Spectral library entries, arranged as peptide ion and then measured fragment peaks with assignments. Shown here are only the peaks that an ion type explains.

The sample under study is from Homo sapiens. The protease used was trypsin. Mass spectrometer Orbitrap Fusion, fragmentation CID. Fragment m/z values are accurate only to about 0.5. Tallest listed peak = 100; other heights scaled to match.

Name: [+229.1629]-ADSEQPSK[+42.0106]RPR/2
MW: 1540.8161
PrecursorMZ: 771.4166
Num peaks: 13
272.3 6 y2
416.2 23 b2
563.8 46 y9^2
598.5 4 y4
612.5 21 y10-18^2
632.1 19 b4
685.3 4 y5
760.4 9 b5
762.5 100 precursor-18^2
782.4 11 y6
893.5 4 y7-17
910.6 17 y7
1126.7 13 y9
ID confidence: 0.99